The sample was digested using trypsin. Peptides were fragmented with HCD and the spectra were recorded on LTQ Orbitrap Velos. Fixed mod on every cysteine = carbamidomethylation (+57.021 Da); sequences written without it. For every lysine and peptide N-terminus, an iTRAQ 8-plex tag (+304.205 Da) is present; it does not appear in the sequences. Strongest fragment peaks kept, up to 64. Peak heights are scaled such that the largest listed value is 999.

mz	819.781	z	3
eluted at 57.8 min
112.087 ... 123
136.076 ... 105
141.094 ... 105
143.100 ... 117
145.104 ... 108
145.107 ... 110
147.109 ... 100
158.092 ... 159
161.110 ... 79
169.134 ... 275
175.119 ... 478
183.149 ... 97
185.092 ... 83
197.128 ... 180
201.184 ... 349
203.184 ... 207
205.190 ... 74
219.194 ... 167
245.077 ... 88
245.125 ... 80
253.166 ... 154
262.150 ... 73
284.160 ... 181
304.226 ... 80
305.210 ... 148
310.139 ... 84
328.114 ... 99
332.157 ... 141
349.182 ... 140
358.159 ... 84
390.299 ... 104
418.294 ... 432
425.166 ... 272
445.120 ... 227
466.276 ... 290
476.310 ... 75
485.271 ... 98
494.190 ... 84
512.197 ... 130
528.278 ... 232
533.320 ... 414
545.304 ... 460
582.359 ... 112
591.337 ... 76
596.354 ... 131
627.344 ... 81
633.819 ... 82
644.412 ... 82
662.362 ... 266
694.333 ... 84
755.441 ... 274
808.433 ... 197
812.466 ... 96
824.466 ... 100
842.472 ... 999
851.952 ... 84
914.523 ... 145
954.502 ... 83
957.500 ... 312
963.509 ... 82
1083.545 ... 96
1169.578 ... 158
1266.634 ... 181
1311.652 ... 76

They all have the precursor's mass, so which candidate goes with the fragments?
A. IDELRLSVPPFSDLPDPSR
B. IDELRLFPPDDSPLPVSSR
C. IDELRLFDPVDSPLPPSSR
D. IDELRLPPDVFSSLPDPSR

Answer: B

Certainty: 0.99
Peaks accounted for:
112.087 imm. R-NH3
158.092 y1-NH3
169.134 internal PV-CO
175.119 y1
185.092 internal SP
197.128 internal PV
245.077 internal DE
245.125 y2-NH3
262.150 y2
284.160 internal PVS
305.210 tag ion
310.139 internal PPD
328.114 internal PDD
332.157 y3-NH3
349.182 y3
358.159 internal DEL
390.299 a1
418.294 b1
425.166 internal PPDD
466.276 b5++
512.197 internal PPDDS
528.278 y5-NH3
533.320 b2
545.304 y5
596.354 b7++
633.819 y12++
662.362 b3
755.441 y7
808.433 b11++
824.466 y8-H2O
842.472 y8
851.952 b12++
914.523 b5-NH3
954.502 y17-NH3++
957.500 y9
1169.578 y11
1266.634 y12